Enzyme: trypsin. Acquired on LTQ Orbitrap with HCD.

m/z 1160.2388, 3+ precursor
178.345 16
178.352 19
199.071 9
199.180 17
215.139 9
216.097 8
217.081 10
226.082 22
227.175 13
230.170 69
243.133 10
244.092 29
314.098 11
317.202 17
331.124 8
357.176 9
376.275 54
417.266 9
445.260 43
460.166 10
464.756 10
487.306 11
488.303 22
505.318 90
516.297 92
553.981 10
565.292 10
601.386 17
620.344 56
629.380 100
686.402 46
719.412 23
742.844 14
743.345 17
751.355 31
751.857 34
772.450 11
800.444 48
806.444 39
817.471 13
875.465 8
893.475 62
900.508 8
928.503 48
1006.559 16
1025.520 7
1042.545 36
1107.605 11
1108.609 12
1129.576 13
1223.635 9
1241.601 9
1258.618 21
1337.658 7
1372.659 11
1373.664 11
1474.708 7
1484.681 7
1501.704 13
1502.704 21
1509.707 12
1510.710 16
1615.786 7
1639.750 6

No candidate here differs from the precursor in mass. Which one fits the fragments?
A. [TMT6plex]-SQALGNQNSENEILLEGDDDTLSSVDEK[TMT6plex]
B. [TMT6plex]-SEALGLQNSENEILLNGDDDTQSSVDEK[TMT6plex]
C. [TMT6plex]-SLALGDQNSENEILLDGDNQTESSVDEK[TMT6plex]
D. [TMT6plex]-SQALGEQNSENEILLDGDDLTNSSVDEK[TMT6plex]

[TMT6plex]-SQALGNQNSENEILLEGDDDTLSSVDEK[TMT6plex], choice A.

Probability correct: 0.99
Peak assignments: {"b4": 629.380, "b3": 516.297, "y2": 505.318, "tag ion": 230.170, "y6": 893.475, "y3": 620.344, "y1": 376.275, "b6": 800.444, "b7": 928.503, "b5": 686.402, "b2": 445.260, "y5": 806.444, "b8": 1042.545, "internal-EN": 244.092, "y4": 719.412, "internal-EN-H2O": 226.082, "a3": 488.303, "b12 iso1": 1502.704, "b10": 1258.618, "a4": 601.386, "internal-IL-CO": 199.180, "b1": 317.202, "y12 iso1": 1510.710, "y7": 1006.559, "b12": 1501.704, "internal-IL": 227.175, "b9": 1129.576, "y8 iso1": 1108.609, "y12": 1509.707, "a6": 772.450, "y2-H2O": 487.306, "b11 iso1": 1373.664, "y8": 1107.605, "b11": 1372.659, "internal-SENE": 460.166, "internal-SE": 217.081, "internal-EI": 243.133, "internal-NEI": 357.176, "a2": 417.266, "internal-TL": 215.139, "b10-NH3": 1241.601, "internal-SE-H2O": 199.071, "a7": 900.508, "internal-EN-CO": 216.097, "internal-NSE": 331.124, "y6-H2O": 875.465, "b8-NH3": 1025.520, "y10": 1337.658, "b12-NH3": 1484.681}